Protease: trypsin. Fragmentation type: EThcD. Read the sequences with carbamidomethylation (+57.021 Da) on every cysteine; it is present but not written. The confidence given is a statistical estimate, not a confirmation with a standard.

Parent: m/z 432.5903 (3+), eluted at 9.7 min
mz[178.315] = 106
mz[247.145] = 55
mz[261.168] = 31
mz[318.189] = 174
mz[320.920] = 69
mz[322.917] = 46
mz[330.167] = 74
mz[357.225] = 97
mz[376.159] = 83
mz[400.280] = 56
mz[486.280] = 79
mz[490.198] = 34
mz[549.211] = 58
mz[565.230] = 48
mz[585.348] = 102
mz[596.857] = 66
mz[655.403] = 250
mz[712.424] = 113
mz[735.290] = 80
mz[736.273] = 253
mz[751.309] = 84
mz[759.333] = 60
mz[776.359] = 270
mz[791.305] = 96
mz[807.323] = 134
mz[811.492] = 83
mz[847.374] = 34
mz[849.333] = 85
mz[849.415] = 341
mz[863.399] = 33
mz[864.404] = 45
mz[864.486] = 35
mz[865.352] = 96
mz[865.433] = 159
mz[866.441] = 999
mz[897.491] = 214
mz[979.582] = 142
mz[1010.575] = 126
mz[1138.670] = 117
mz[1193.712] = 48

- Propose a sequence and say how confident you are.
  SRGAPVGSPALKR - 99%

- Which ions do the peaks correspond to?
  261.168 (c2); 318.189 (c3); 400.280 (z3); 486.280 (c5); 585.348 (c6); 596.857 (z12++); 655.403 (z6); 712.424 (z7); 811.492 (z8); 897.491 (c10); 979.582 (z10); 1010.575 (c11); 1138.670 (c12); 1193.712 (z12+H)

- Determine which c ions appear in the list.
  c2, c3, c5, c6, c10, c11 and c12.

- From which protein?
  FRAS1-related extracellular matrix protein 2 (FREM2, Q5SZK8), residues 288 to 300.

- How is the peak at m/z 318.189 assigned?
  m/z 318.189 is c3: the first 3 residues (SRG), charge 1+.

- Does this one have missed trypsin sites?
  Yes, 2; the enzyme did not cut after R2 and K12.